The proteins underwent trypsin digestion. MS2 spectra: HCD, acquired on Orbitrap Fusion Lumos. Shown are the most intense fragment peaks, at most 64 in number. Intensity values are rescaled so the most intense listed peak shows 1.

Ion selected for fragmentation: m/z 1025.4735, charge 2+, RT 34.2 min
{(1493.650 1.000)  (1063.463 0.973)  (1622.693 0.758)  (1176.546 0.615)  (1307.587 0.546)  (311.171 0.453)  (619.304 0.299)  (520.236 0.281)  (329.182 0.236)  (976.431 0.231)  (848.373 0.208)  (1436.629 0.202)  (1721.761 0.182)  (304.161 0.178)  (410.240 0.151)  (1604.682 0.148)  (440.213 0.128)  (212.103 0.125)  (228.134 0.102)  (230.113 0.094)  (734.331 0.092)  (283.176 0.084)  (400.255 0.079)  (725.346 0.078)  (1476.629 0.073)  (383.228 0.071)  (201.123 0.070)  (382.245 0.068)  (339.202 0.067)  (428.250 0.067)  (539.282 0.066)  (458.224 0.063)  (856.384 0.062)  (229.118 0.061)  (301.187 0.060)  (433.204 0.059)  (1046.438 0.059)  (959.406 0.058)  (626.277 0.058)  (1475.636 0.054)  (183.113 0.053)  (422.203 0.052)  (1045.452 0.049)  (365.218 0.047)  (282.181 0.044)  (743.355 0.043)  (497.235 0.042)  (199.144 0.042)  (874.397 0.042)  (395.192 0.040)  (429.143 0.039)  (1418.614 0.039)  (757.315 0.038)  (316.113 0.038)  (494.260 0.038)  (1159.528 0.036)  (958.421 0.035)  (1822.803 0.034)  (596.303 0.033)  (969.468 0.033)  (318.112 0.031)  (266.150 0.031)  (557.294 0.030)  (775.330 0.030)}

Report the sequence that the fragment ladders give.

Charge 2+ and m/z 1025.4735 put the neutral mass of the precursor at 2048.932 Da.

y ladder as read from the C-terminus, with water plus a proton (19.018) as the base:
y2 304.161: +285.143 = perhaps E + R, or V + W (order unknown)
y3 433.204: +129.043 = E
y4 520.236: +87.032 = S
y5 619.304: +99.068 = V
y6 734.331: +115.027 = D
y7 848.373: +114.042 = N
y8 976.431: +128.058 = Q
y9 1063.463: +87.032 = S
y10 1176.546: +113.083 = L/I
y11 1307.587: +131.041 = M
y12 1436.629: +129.042 = E
y13 1493.650: +57.021 = G
y14 1622.693: +129.043 = E
y15 1721.761: +99.068 = V
y16 1822.803: +101.042 = T
Subtract the last y ion from the whole peptide (MH+): 227.14 = perhaps A + R, or L/I + N, or Q + V (order unknown)

b series read N-terminus first; origin at a proton (1.007):
b 228.134: +227.127 = perhaps A + R, or L/I + N, or Q + V (order unknown)
b 329.182: +101.048 = T
b 428.250: +99.068 = V
b 557.294: +129.044 = E
b 743.355: +186.061 = perhaps W, or A + D, or E + G (order unknown)
b 874.397: +131.042 = M

Putting the steps together: [gap 227.127]TVEGEMLSQNDVSE[gap 285.143]. This is not a full sequence. Each L may be isoleucine.

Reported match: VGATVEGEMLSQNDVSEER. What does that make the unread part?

- VGA: calculated 227.127, observed 227.127
- ER: calculated 285.144, observed 285.143
Peptide mass: 2048.932 Da (calculated).

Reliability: 99%
Peak assignments: 183.113 (TV-H2O internal); 201.123 (TV internal); 212.103 (GAT-H2O internal); 228.134 (b3); 229.118 (VE internal); 230.113 (GAT internal); 301.187 (a4); 304.161 (y2); 311.171 (b4-H2O); 316.113 (EGE internal); 318.112 (GEM internal); 329.182 (b4); 400.255 (a5); 410.240 (b5-H2O); 428.250 (b5); 433.204 (y3); 520.236 (y4); 539.282 (b6-H2O); 557.294 (b6); 596.303 (b7-H2O); 619.304 (y5); 725.346 (b8-H2O); 734.331 (y6); 743.355 (b8); 848.373 (y7); 856.384 (b9-H2O); 874.397 (b9); 958.421 (y8-H2O); 959.406 (y8-NH3); 969.468 (b10-H2O); 976.431 (y8); 1045.452 (y9-H2O); 1046.438 (y9-NH3); 1063.463 (y9); 1159.528 (y10-NH3); 1176.546 (y10); 1307.587 (y11); 1418.614 (y12-H2O); 1436.629 (y12); 1475.636 (y13-H2O); 1476.629 (y13-NH3); 1493.650 (y13); 1604.682 (y14-H2O); 1622.693 (y14); 1721.761 (y15); 1822.803 (y16)